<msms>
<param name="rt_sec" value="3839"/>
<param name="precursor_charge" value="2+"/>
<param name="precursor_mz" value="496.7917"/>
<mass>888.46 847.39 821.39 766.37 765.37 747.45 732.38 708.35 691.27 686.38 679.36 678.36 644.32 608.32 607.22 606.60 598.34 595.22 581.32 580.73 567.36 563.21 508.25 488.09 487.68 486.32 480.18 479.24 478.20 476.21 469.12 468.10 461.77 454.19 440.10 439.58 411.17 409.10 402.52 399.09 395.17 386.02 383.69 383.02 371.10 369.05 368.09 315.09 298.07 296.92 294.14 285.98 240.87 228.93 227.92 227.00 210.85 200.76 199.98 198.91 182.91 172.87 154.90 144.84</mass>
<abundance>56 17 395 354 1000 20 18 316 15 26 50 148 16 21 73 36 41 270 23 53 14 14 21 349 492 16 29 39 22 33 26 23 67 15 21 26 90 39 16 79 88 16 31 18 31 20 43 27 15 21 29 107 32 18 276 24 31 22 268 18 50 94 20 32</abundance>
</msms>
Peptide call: NLSALVTFK
Assignment confidence: 99%
Mass error: -1.4 ppm; Backbone bonds with an ion: 4 of 8
Peaks accounted for:
199.98  a2
227.92  b2
294.14  y2
315.09  b3
368.09  b4-H2O
395.17  y3
476.21  y4-H2O
487.68  prec-H2O++
581.32  b6-NH3
598.34  b6
678.36  y6
679.36  y6 isotope
765.37  y7
766.37  y7 isotope

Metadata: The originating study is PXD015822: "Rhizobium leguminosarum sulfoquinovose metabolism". Material from Rhizobium cf. leguminosarum was analysed. Proteins were digested with trypsin. Acquisition: CID on LTQ Orbitrap Elite. The fragment scans are low resolution (about ±0.5 m/z).